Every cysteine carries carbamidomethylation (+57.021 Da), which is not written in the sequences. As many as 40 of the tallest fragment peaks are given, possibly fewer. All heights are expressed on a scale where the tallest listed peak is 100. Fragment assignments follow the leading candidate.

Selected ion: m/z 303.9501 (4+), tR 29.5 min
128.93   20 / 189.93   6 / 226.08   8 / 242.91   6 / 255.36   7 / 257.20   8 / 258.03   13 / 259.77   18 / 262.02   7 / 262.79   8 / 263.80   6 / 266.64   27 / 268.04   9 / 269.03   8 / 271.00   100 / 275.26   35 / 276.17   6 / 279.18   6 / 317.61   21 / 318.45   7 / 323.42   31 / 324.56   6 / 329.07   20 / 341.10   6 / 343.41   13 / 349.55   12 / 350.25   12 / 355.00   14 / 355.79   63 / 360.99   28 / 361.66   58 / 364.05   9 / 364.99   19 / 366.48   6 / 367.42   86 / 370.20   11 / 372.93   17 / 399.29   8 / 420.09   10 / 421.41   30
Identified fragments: 372.93 y6++ | 361.66 b9+++
Top hit: DKKPSKRIKL
Match probability: 0.75
Alternative assignments: KDIKSPKRLK [0.20]

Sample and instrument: In terms of species, the sample is from Schizosaccharomyces pombe OY26. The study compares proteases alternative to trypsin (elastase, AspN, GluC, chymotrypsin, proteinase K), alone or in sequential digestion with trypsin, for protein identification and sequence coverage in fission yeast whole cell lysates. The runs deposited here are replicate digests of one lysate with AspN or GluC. Conditions of this sample: strain: oy26; material: whole cell lysate; extract: in-gel digest with AspN. The protein sample was treated with Asp-N for digestion. Which instrument and fragmentation? LTQ Orbitrap Elite and CID. MS2 resolution: low (0.5 m/z tolerance).